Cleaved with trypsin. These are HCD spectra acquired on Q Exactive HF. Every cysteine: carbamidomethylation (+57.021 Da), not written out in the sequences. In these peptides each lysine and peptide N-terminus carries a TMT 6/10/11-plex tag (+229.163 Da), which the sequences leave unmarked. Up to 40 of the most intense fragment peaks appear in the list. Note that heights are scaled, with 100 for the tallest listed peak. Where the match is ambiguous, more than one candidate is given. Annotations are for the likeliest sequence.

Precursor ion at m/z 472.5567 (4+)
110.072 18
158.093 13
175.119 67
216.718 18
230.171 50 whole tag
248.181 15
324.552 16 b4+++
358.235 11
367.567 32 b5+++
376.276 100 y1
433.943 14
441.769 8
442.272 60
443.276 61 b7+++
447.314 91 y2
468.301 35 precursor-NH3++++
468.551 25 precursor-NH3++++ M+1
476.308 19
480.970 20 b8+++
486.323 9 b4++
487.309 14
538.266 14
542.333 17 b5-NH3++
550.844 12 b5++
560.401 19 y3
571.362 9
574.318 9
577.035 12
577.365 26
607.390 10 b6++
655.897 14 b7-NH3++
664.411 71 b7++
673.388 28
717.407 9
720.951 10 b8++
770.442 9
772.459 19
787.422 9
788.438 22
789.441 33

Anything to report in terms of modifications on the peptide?
Nope.

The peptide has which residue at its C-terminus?
It is lysine (K).

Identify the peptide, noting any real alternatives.
KLRDEINLAK
How sure: 0.99

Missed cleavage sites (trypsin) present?
2 skipped, after K1 and R3.